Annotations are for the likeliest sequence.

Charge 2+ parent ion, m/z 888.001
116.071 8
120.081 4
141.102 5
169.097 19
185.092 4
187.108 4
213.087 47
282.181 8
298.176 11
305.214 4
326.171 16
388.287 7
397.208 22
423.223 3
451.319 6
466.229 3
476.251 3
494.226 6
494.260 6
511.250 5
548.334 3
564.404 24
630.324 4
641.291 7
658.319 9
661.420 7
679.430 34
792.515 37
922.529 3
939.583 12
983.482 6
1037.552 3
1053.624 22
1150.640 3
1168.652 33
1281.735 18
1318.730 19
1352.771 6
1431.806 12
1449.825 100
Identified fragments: 564.404 y2 | 679.430 y3 | 792.515 y4 | 939.583 y5 | 1053.624 y6 | 1168.652 y7 | 1281.735 y8 | 397.208 b4 | 494.260 b5 | 983.482 b9 | 661.420 y3-H2O | 1150.640 y7-H2O | 476.251 b5-H2O | 326.171 internal PLD | 423.223 internal PPLD | 548.334 internal DK[+304.2071] | 120.081 immonium F | 305.214 intact tag
Assignment: EGIPPLDNFLDK[+304.2071]L (prob. 0.99)
Formula: C76[13C]7H132N16[15N]2O24
Bonds covered: 8 of 12
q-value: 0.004
Protein: Elongation factor 2-like (LOC103051123, A0A9F2R475)
Location: 847-859
Neutral mass: 1773.987 Da
Order not fixed by the main ion series: E1-P4, K12-L13

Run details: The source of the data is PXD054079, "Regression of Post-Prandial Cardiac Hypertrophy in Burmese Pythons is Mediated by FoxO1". The sample was taken from Python bivittatus. The sample: material: heart ventricle tissue; mixed: pooled feeding timepoints (TMT multiplex). Protein cleavage by trypsin. Instrument: Q Exactive HF-X. Peaks come from MaxQuant's processed lists, in which most multiply charged fragments are given as 1+.